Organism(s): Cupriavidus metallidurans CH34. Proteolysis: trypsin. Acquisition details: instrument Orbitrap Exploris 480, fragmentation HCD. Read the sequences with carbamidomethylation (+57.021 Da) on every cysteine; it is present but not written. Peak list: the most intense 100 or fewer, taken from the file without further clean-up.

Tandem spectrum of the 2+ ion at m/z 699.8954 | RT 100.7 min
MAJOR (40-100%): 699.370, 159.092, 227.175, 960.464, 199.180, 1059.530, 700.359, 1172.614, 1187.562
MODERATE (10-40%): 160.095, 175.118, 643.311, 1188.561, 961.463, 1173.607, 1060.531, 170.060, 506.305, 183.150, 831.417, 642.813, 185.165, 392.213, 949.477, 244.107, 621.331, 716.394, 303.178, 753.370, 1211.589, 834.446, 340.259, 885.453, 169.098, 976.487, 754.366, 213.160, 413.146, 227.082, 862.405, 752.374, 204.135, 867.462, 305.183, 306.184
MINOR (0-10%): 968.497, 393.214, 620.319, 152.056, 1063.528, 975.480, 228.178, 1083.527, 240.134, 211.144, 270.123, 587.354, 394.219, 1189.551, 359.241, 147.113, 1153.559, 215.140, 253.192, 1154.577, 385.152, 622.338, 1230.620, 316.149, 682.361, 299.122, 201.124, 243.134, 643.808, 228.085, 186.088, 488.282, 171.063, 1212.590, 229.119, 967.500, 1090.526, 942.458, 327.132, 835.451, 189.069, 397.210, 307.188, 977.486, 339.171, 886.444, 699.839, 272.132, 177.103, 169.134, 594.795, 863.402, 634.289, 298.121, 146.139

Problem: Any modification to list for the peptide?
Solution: No modification to report.

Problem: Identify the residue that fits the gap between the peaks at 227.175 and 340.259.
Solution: Delta = 113.084; match: leucine or isoleucine (L/I) (residue mass 113.084).

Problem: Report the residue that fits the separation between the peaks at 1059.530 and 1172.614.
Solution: The two peaks differ by 113.084; this matches leucine or isoleucine (L/I), residue mass 113.084.

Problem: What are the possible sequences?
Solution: ILLVEDEVELAR, high

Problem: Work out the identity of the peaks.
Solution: 175.118 [y1 +R], 359.241 [y3 +LA], 488.282 [y4 +E], 587.354 [y5 +V], 716.394 [y6 +E], 831.417 [y7 +D], 960.464 [y8 +E], 1059.530 [y9 +V], 1172.614 [y10 +L], 227.175 [b2 +IL], 340.259 [b3 +L], 942.458 [y8-H2O], 199.180 [a2], 228.178 [b2 iso1], 961.463 [y8 iso1], 1060.531 [y9 iso1]

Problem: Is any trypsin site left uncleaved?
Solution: None were missed.

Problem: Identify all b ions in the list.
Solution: b2 and b3.